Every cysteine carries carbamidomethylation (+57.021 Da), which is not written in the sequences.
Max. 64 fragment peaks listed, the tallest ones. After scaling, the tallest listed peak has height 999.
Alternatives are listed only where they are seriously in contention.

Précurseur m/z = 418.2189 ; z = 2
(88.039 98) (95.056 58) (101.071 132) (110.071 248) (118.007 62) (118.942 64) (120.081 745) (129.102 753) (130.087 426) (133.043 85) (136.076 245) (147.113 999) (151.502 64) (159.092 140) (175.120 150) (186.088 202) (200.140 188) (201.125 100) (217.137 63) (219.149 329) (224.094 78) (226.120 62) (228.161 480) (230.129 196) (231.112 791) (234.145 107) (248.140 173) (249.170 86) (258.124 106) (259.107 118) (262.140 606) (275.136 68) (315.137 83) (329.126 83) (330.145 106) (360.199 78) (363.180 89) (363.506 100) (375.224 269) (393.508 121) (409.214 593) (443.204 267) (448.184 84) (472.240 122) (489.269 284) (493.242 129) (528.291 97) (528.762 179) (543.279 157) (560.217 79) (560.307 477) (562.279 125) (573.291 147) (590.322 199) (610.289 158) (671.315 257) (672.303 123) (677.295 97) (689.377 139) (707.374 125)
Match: QFANLDK
Assignment confidence: almost certain, 99%
Monoisotopic mass: 834.4236 Da; Mass error: -0.4 ppm; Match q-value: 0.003; Measured neutral mass: 834.423 Da
Peaks accounted for: 147.113 [y1], 129.102 [y1-H2O], 120.081 [immonium F], 262.140 [y2], 409.214 [precursor-H2O++], 560.307 [y5], 130.087 [y1-NH3], 489.269 [y4], 375.224 [y3], 443.204 [b4-H2O], 671.315 [b6-H2O], 186.088 [internal AN], 248.140 [a2], 543.279 [y5-NH3], 101.071 [a1], 707.374 [y6], 672.303 [b6-NH3], 472.240 [y4-NH3], 259.107 [b2-NH3], 258.124 [b2-H2O], 330.145 [b3-NH3], 88.039 [immonium D]

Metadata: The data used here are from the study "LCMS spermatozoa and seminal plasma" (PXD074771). The sample under study is from Equus caballus. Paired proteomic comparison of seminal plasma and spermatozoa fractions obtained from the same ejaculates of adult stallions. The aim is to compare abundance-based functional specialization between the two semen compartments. Recorded for this sample: material: spermatozoa (semen pellet). Protease used: trypsin. Spectra were recorded on Q Exactive HF using HCD fragmentation.